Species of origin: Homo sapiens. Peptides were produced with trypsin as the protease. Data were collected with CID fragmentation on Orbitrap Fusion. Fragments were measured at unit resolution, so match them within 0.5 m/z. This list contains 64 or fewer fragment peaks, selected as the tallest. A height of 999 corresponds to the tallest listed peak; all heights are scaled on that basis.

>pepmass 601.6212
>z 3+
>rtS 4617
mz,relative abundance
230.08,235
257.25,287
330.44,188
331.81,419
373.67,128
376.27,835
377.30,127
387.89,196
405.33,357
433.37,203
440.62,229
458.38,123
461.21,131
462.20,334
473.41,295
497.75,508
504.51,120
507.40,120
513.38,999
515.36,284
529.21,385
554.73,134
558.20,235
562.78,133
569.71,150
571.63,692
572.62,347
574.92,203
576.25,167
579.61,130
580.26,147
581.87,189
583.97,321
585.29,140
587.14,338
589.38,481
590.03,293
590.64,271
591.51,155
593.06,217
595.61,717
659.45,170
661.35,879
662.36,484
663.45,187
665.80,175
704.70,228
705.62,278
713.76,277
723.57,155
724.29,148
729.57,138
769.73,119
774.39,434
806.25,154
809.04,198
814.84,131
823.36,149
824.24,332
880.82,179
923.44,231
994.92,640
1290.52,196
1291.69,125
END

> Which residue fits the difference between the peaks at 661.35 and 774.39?
Measured gap 113.04 versus residue mass 113.08: a match to leucine or isoleucine (L/I).

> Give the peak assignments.
376.27 y_1, 513.38 y_2, 257.25 y_2++, 662.36 y_3, 331.81 y_3++, 405.33 y_4++, 515.36 y_6++, 723.57 y_10++, 661.35 b_5, 774.39 b_6, 387.89 b_6++, 923.44 b_7, 462.20 b_7++, 497.75 b_8++, 1290.52 b_10, 571.63 b_9++ or y_7++, 595.61 precursor-H2O+++, 377.30 y_1 isotope, 663.45 y_3 isotope, 1291.69 b_10 isotope

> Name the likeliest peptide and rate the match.
(+229.16)-GASTDIC(+45.99)AFC(+45.99)HK(+229.16) (99%)